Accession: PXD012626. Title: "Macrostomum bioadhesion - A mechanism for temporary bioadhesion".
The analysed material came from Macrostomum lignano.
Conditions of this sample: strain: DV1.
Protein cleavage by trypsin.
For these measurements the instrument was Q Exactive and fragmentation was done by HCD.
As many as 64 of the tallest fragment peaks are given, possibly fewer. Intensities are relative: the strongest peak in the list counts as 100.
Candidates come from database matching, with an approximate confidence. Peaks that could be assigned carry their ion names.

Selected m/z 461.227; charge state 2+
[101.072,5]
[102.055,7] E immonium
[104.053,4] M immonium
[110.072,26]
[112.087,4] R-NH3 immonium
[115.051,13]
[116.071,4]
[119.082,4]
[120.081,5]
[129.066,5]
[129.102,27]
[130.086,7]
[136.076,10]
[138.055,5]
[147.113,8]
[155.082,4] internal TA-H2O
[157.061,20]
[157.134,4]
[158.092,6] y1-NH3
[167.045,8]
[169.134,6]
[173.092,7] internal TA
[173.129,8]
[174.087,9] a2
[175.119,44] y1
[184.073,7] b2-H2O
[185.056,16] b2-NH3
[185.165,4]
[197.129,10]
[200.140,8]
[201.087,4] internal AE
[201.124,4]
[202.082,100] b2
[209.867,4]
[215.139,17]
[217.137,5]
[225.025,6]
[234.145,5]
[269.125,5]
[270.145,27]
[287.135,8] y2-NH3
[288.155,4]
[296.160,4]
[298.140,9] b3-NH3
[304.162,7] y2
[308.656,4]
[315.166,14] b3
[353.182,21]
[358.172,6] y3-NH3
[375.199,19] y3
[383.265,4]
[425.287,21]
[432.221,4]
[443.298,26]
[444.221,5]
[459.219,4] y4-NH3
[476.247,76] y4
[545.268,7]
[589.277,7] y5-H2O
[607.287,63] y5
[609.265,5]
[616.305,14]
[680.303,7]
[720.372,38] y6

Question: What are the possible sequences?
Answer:
#1 SNLMTAER - near certain, 99%